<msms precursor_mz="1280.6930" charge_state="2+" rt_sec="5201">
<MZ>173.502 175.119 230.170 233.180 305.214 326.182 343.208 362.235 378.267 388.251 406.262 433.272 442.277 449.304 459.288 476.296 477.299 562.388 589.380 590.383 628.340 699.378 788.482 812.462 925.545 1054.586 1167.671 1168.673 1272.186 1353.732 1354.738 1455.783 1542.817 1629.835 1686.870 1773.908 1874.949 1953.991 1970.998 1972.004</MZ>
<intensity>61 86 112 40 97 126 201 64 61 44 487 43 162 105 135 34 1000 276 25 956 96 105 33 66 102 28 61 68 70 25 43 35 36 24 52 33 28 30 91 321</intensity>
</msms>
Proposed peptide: [TMTpro]-TALPTSGSSTGELELLAGEVPAR
Estimated confidence: confident, 99%
Other contenders: none
Mods: a TMTpro tag on the N-terminus | Calculated mass: 2559.3717 Da | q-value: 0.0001 | Protein match: Epsin-1 (Epn1, O88339) | Position in protein: 411-433 | Species: Rattus norvegicus | Precursor neutral mass: 2559.371 Da
Identified fragments:
y(1): 175.119
intact tag: 305.214
y(3)-NH3: 326.182
y(3): 343.208
a(1): 378.267
b(1): 406.262
y(4): 442.277
a(2): 449.304
b(2)-H2O: 459.288
b(2): 477.299
a(3): 562.388
b(3): 590.383
y(6): 628.340
y(7): 699.378
b(5): 788.482
y(8): 812.462
y(9): 925.545
y(10): 1054.586
y(11): 1167.671
y(11) M+1: 1168.673
precursor-NH3 2+: 1272.186
y(13): 1353.732
y(20): 1970.998

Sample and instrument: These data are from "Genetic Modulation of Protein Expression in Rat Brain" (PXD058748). The sample was sourced from Rattus norvegicus. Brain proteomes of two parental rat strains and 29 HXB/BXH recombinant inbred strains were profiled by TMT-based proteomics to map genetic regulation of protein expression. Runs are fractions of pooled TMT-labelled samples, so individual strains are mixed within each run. Conditions of this sample: material: whole brain. Digestion was done with trypsin. Data were collected with HCD fragmentation on Orbitrap Fusion.